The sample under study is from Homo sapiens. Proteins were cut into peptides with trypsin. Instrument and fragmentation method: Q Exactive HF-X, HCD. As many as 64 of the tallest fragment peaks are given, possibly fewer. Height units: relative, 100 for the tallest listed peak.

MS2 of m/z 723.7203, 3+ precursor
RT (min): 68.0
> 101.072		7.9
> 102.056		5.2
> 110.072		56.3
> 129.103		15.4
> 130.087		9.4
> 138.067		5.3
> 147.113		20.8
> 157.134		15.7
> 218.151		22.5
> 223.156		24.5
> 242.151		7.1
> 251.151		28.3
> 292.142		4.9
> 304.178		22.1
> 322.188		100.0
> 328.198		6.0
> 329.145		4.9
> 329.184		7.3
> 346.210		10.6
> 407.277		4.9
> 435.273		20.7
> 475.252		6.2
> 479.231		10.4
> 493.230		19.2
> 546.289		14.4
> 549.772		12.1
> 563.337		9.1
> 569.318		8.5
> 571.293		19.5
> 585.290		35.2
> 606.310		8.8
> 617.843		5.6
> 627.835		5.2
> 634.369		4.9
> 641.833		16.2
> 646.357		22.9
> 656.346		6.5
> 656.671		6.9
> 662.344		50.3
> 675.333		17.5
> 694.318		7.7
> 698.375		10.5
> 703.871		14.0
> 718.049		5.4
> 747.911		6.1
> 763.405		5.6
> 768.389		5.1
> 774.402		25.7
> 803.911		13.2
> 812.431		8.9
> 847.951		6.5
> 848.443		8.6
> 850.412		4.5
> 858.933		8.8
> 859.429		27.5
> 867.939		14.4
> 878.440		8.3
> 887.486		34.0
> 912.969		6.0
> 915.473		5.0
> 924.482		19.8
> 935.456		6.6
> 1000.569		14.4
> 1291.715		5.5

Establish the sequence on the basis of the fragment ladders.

The precursor, m/z 723.7203 with charge state 3+, has neutral mass 2168.139 Da.

y series | from C-terminus | start H2O + H+ (19.018):
y1 147.113: +128.095 = K
y2 218.151: +71.038 = A
y3 346.210: +128.059 = Q
y4 475.252: +129.042 = E
y5 546.289: +71.037 = A
y6 675.333: +129.044 = E
y7 774.402: +99.069 = V
y8 887.486: +113.084 = L/I
y9 1000.569: +113.083 = L/I
y ion 1291.715: +291.146 = a gap that could be K + Y
From the end of the y ladder to the whole peptide (MH+): 877.43 = an unread stretch

Series: b; read from: N-terminus; start: a proton (1.007):
b ion 322.188: +321.181 = an unread stretch
b ion 435.273: +113.085 = L/I
b ion 563.337: +128.064 = Q
b ion 634.369: +71.032 = A
b ion 763.405: +129.036 = E
b ion 878.440: +115.035 = tentatively D
b ion 935.456: +57.016 = G

Joining the ladders at b 935.456 and y 1000.569: 234.13 = a gap that could be H + P

Reading, N- to C-terminus: [321.181 Da]LQAE[115.035 Da]G[234.13 Da]LLVEAEQAK (unresolved stretches are given as masses). Mass does not tell L from I, so L stands for either.

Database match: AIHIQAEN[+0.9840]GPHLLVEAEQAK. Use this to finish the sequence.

AIH weighs 321.180, for the gap of 321.181.
N[+0.9840] weighs 115.027, for the gap of 115.035.
PH weighs 234.112, for the gap of 234.13.
Peptide mass: 2168.123 Da (calculated).

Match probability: 0.99
Matched peaks: 101.07 -> imm. Q | 102.06 -> imm. E | 110.07 -> imm. H | 129.10 -> y1-H2O | 130.09 -> y1-NH3 | 147.11 -> y1 | 157.13 -> a2 | 218.15 -> y2 | 223.16 -> int. IH-CO | 242.15 -> int. IQ | 251.15 -> int. IH | 292.14 -> int. GPH | 304.18 -> b3-H2O | 322.19 -> b3 | 328.20 -> y3-H2O | 329.15 -> int. QAE | 329.18 -> y3-NH3 | 346.21 -> y3 | 407.28 -> a4 | 435.27 -> b4 | 475.25 -> y4 | 546.29 -> y5 | 563.34 -> b5 | 569.32 -> y10 2+ | 585.29 -> b11 2+ | 617.84 -> y11 2+ | 634.37 -> b6 | 641.83 -> b12 2+ | 646.36 -> y12 2+ | 662.34 -> y18 3+ | 675.33 -> y6 | 698.38 -> b13 2+ | 703.87 -> y13 2+ | 718.05 -> precursor-NH3 3+ | 747.91 -> b14 2+ | 763.41 -> b7 | 768.39 -> y14 2+ | 774.40 -> y7 | 803.91 -> y15 2+ | 812.43 -> b15 2+ | 847.95 -> b16 2+ | 858.93 -> y16-H2O 2+ | 859.43 -> y16-NH3 2+ | 867.94 -> y16 2+ | 878.44 -> b8 | 887.49 -> y8 | 915.47 -> y17-H2O 2+ | 924.48 -> y17 2+ | 935.46 -> b9 | 1000.57 -> y9 | 1291.72 -> y12